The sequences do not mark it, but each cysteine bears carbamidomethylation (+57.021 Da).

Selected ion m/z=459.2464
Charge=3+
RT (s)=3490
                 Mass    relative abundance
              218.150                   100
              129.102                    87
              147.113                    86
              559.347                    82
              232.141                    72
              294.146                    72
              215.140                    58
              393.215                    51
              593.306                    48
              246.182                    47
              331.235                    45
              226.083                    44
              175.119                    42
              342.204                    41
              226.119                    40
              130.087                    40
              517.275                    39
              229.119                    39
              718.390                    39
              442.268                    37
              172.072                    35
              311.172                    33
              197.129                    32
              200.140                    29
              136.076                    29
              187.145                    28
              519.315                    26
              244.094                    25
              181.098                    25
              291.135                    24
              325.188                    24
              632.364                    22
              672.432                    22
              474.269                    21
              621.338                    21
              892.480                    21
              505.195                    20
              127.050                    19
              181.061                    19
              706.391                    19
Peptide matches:
1) GNVVNPYDEIKK	0.90
Chemical formula: C61H98N16O20
Monoisotopic mass: 1374.7143 Da
Precursor error: +2.2 ppm
Intensity explained: 20%
Backbone bonds with an ion: 4 of 11
Identified fragments: 129.10 y1-H2O, 130.09 y1-NH3, 136.08 imm Y, 147.11 y1, 172.07 b2, 632.36 y5, 892.48 y7

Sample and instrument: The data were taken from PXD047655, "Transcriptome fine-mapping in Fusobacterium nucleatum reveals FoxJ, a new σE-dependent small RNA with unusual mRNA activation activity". The sample originates from Fusobacterium nucleatum subsp. nucleatum ATCC 23726. The sample: strain: ATCC 23726; material: cells; genome: NZ_CP028109.1. Proteins were proteolysed with trypsin. Instrument: Orbitrap Fusion (fragmentation by HCD).